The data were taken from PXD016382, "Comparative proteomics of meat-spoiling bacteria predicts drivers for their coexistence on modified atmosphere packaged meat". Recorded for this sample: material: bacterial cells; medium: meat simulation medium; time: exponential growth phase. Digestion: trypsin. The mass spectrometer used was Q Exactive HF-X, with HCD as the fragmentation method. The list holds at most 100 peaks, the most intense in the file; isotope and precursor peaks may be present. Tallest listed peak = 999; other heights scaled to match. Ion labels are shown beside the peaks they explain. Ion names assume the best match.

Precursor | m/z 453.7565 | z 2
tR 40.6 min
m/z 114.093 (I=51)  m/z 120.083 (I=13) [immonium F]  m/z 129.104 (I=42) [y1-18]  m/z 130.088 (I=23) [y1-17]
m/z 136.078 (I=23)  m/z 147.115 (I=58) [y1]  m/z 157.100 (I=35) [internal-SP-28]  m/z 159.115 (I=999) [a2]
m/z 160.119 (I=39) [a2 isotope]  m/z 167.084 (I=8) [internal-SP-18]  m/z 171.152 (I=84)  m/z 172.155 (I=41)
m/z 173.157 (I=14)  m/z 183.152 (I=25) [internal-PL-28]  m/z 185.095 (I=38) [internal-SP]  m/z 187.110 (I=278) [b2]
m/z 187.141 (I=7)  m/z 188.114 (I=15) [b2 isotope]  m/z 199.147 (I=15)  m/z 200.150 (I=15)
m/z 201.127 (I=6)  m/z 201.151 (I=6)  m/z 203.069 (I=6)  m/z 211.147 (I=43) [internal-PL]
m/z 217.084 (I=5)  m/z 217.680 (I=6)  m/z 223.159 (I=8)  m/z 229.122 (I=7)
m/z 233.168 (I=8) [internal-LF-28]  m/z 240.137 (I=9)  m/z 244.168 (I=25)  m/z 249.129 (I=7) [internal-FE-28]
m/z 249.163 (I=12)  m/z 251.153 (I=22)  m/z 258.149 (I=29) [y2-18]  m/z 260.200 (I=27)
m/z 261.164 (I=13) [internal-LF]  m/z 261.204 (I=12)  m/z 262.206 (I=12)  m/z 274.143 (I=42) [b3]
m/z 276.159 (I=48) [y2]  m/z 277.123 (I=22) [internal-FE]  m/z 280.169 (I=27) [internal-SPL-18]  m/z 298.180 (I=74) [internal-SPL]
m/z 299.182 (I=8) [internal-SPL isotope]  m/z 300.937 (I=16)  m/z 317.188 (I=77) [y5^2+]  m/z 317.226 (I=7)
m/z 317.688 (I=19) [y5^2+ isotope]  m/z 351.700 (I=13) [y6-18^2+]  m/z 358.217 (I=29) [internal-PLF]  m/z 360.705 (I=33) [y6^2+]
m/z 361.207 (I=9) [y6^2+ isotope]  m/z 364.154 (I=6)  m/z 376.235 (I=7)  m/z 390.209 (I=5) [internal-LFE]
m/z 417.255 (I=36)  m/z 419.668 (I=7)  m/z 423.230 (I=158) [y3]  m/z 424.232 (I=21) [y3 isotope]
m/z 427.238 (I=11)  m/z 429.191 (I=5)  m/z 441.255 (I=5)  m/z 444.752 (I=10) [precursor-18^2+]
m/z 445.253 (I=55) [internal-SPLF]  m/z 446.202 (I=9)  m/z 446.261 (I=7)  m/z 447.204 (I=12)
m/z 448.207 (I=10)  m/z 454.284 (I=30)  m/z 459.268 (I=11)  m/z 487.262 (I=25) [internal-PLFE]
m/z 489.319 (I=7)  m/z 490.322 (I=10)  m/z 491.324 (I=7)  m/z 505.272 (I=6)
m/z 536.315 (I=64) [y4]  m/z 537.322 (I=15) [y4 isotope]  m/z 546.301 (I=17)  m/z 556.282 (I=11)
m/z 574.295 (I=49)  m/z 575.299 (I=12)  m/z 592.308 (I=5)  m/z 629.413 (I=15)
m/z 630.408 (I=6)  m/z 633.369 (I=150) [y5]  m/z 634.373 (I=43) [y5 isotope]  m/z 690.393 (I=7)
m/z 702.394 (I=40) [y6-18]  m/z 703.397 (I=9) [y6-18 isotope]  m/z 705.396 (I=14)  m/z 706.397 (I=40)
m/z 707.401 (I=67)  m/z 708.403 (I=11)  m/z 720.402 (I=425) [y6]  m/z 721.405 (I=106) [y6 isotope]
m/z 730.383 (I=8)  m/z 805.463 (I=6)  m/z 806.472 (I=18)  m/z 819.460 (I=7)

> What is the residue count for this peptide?
It contains 8 residues.

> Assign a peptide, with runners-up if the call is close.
{"SVSPLFEK": 0.99}

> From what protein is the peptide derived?
Ribose-phosphate pyrophosphokinase (prs, A0A2R8A412, Carnobacterium divergens), residues 313 to 320 (other genes whose proteins hold it: 1).

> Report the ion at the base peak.
m/z 159.115 is identified as a2, representing the first 2 residues (SV), charge 1+, minus CO.